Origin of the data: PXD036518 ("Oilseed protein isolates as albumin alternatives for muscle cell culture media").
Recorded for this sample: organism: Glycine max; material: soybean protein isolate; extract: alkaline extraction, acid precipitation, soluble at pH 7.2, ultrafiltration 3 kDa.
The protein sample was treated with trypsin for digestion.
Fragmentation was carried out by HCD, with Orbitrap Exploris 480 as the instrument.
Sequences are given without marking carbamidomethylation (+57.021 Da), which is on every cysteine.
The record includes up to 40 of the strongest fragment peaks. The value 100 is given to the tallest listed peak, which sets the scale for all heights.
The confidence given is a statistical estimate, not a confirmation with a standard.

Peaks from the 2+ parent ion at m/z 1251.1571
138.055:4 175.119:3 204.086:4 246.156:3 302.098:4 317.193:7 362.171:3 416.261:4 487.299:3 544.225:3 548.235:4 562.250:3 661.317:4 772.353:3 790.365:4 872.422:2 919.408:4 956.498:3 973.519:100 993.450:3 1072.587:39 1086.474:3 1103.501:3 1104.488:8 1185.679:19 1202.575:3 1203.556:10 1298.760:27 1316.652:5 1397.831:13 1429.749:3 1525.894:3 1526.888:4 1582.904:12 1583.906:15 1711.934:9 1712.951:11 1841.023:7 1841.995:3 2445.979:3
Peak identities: y1 175.119 | y2 246.156 | y3 317.193 | y4 416.261 | y5 487.299 | y9 973.519 | y10 1072.587 | y11 1185.679 | y12 1298.760 | y13 1397.831 | y14 1525.894 | y15 1582.904 | y16 1711.934 | b3 362.171 | b5 548.235 | b6 661.317 | b7 790.365 | b8 919.408 | b10 1104.488 | b11 1203.556 | b12 1316.652 | y9-NH3 956.498 | b7-H2O 772.353 | b10-H2O 1086.474 | internal DGE 302.098 | y14+i 1526.888 | y15+i 1583.906 | y16+i 1712.951
Candidates, best first: {"VFDGELQ(deam)EGQVLIVPQNFAVAAR": "99%"}
Mods: deamidation on Q7
Molecular formula: C113H177N29O35
Theoretical neutral mass: 2500.2962 Da
Precursor mass error: +1.4 ppm
Bonds covered: 16 of 22
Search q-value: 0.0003
Source protein: Glycinin G3 (GY3, P11828)
Position in protein: 387-409
Observed mass: 2500.300 Da